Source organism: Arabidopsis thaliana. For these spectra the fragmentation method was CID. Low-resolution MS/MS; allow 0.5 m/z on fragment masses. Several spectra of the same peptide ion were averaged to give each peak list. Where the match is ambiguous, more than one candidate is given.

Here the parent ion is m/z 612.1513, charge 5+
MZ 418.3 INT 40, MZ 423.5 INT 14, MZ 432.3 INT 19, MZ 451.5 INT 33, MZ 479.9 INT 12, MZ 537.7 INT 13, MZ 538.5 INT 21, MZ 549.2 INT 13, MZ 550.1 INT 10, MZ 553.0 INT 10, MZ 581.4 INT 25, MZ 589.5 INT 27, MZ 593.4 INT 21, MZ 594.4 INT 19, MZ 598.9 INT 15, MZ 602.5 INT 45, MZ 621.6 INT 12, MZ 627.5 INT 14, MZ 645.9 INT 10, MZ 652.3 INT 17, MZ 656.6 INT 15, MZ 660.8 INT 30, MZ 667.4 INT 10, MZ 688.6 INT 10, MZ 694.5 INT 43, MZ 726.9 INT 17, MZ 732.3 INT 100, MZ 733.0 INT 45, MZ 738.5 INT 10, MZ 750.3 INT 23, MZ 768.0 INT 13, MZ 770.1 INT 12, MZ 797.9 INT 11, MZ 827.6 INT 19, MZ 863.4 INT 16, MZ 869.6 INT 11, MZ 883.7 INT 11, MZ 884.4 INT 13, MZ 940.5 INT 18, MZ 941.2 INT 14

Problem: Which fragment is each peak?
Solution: y2 +SK[+304.2054] = 538.5 | y3 +E = 667.4 | y4 +A = 738.5 | y9++ = 589.5 | y10++ +I = 645.9 | y17+++ = 694.5 | b1 +[+304.2054]-I = 418.3 | b4 +C[+57.0215]DG = 750.3 | b5 +I = 863.4 | b8++ +LNL = 602.5 | b12++ = 827.6 | b14++ +LI = 940.5 | y18+++ or b4-H2O = 732.3

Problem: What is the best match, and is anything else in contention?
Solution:
1) [+304.2054]-IC[+57.0215]DGILNLLEAHLIPAASLAESK[+304.2054] | 99%

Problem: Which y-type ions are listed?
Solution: y2, y3, y4, y9, y10 and y17.

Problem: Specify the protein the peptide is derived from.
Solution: 14-3-3-like protein GF14 upsilon (GRF5, P42645), residues 101 to 123.